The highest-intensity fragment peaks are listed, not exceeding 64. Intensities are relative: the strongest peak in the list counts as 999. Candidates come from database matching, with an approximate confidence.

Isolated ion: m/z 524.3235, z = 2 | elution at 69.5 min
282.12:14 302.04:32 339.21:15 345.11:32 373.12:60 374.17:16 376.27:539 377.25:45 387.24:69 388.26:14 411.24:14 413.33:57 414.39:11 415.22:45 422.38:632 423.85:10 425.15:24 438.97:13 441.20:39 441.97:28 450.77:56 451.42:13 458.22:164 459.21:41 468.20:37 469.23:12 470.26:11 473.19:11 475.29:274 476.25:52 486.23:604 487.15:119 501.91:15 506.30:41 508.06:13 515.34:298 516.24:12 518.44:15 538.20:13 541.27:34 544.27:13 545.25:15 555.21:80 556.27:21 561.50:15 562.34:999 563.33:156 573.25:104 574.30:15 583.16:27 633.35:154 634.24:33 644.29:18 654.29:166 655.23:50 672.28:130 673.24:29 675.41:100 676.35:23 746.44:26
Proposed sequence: FGPLASVK[+229.1629]
Probability correct: 99%
Mods: a TMT 6/10/11-plex tag on K8
Elemental formula: C47[13C]4H83N10[15N]O12
Theoretical neutral mass: 1046.6327 Da
Mass error: -0.3 ppm
Explained intensity: 86%
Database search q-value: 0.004
Species: Homo sapiens
Ions assigned:
- y3, 562.34
- y6(2+), 422.38
- b5, 486.23
- y1, 376.27
- parent-H2O(2+), 515.34
- y2, 475.29
- b7-H2O, 654.29
- a5 or y2-NH3, 458.22
- y3+i, 563.33
- y4, 633.35
- b7, 672.28
- b5+i, 487.15
- b6, 573.25
- b6-H2O, 555.21
- a4, 387.24
- y7(2+), 450.77
- y2+i, 476.25
- b7-H2O+i, 655.23
- b4, 415.22
- y1+i, 377.25
- b5-H2O, 468.20
- y4+i, 634.24
- b3, 302.04
- b7+i, 673.24
- y5, 746.44
- b6-H2O+i, 556.27
- b6+i, 574.30
- b5-H2O+i, 469.23

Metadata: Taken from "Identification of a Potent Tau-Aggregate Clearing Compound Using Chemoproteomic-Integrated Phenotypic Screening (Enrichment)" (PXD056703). The sample analysed here came from Homo sapiens. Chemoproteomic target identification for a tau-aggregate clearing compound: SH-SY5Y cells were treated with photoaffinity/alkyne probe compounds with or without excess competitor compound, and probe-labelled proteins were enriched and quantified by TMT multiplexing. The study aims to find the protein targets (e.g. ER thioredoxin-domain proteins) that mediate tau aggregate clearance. Sample details: strain: SH-SY5Y; material: cell lysate; extract: streptavidin enrichment of probe-labelled proteins. enzyme=trypsin. Instrument: Orbitrap Fusion Lumos, CID. Fragment tolerance: 0.5 m/z.